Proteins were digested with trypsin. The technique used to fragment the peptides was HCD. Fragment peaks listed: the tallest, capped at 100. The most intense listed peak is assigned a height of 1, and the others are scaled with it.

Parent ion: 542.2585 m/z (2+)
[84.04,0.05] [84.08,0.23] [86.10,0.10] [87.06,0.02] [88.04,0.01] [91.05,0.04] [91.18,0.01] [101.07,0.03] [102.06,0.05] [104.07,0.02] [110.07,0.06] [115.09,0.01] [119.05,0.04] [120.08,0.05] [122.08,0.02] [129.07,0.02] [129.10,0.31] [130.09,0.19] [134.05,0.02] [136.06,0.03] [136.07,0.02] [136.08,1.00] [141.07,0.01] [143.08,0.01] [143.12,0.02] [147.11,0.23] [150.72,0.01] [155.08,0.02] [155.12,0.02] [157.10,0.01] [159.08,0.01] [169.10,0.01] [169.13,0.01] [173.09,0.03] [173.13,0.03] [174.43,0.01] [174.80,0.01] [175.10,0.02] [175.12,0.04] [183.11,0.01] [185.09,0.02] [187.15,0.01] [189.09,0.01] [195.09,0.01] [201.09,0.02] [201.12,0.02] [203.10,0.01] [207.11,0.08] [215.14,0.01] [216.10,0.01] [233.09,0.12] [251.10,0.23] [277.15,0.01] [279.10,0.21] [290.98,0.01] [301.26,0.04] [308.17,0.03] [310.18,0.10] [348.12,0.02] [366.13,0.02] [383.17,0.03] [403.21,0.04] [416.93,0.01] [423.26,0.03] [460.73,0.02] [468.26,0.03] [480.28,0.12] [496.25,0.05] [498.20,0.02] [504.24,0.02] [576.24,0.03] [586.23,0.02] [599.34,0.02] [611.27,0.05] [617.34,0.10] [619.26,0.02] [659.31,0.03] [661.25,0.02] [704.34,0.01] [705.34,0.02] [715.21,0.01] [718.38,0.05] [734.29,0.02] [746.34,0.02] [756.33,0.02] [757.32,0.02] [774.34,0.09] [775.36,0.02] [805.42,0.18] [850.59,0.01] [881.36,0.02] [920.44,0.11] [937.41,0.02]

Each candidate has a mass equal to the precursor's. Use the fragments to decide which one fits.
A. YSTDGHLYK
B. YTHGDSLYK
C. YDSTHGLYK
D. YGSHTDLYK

C, that is, YDSTHGLYK. Count the b and y ions that match: 10 for A, 8 for B, 15 for C and 8 for D.

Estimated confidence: confident
Identified fragments: 84.08 (imm K-17); 86.10 (imm L/I); 88.04 (imm D); 110.07 (imm H); 129.10 (y_1-18); 130.09 (y_1-17); 136.08 (imm Y); 147.11 (y_1); 189.09 (int. ST); 195.09 (int. HG); 251.10 (a_2); 277.15 (int. LY); 279.10 (b_2); 308.17 (int. HGL); 310.18 (y_2); 348.12 (b_3-18); 366.13 (b_3); 383.17 (int. STHG); 403.21 (y_7^2); 423.26 (y_3); 460.73 (y_8^2); 480.28 (y_4); 586.23 (b_5-18); 617.34 (y_5); 661.25 (b_6); 718.38 (y_6); 746.34 (a_7); 756.33 (b_7-18); 774.34 (b_7); 805.42 (y_7); 920.44 (y_8); 937.41 (b_8)